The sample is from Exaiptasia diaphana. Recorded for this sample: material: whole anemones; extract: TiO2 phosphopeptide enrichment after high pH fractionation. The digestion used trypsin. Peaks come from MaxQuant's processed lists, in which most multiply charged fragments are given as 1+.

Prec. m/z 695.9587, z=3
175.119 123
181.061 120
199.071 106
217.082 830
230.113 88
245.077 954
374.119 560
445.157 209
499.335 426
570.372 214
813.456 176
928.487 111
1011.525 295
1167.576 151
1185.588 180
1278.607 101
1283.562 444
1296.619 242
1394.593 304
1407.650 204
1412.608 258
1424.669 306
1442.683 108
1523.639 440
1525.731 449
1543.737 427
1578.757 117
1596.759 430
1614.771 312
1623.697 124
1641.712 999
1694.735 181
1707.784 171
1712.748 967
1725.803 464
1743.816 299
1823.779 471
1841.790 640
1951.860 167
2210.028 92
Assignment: DEEATQESST(ph)DNEAPVKR (confidence 0.80); or DEEATQESS(ph)TDNEAPVKR (confidence 0.15)
Localization is not certain.
Protein match: High mobility group protein HMGI-C-like (A0A913XIB5)
Location: 16-33
Observed mass: 2084.854 Da
Fragment annotation, assuming the first:
175.119: y(1)
217.082: a(2)
230.113: int. TQ
245.077: b(2)
374.119: b(3)
445.157: b(4)
499.335: y(4)
570.372: y(5)
813.456: y(7)
928.487: y(8)
1011.525: y(9)-H3PO4
1185.588: y(11)-H3PO4
1283.562: y(11)
1394.593: y(12)-H2O
1412.608: y(12)
1442.683: y(13)-H3PO4
1523.639: y(13)-NH3
1543.737: y(14)-H3PO4
1614.771: y(15)-H3PO4
1623.697: y(14)-H2O
1641.712: y(14)
1694.735: y(15)-H2O
1712.748: y(15)
1743.816: y(16)-H3PO4
1823.779: y(16)-H2O
1841.790: y(16)